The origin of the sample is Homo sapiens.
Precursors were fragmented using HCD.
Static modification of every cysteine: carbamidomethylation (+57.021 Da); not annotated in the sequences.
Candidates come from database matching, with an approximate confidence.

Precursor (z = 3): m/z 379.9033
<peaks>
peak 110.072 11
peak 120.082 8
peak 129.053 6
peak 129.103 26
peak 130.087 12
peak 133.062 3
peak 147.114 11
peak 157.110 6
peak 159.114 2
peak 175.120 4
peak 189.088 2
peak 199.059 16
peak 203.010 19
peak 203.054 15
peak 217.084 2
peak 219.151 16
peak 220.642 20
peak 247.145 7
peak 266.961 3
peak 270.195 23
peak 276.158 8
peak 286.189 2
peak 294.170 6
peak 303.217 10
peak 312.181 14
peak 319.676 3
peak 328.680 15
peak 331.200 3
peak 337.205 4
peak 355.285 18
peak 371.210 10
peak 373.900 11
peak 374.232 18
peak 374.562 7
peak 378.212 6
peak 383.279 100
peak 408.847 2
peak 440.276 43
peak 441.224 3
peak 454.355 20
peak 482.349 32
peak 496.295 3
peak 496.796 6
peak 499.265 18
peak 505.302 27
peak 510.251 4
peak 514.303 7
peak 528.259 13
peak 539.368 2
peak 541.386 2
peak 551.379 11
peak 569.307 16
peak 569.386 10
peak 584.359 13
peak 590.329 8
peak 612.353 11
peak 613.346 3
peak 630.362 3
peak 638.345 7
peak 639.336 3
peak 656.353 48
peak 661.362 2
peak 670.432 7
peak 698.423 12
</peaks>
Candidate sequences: {"RLLVSEHRK": 0.99}
Chemical formula: C49H88N18O13; Precursor error: +9.0 ppm; Cleavages seen: 7 of 8; Source protein: Centrosomal protein of 76 kDa (CEP76, Q8TAP6)
Peak labels:
110.072,immonium H
129.103,y1-H2O
130.087,y1-NH3
147.114,y1
189.088,int(SE-CO)
217.084,int(SE)
220.642,y3 2+
270.195,b2
276.158,y4-H2O 2+
286.189,y2-NH3
294.170,int(HR)
303.217,y2
319.676,y5-H2O 2+
328.680,y5 2+
355.285,a3
373.900,p-H2O 3+
378.212,y6 2+
383.279,b3
440.276,y3
454.355,a4
482.349,b4
496.295,b8 2+
541.386,a5
569.386,b5
638.345,y5-H2O
656.353,y5
670.432,a6
698.423,b6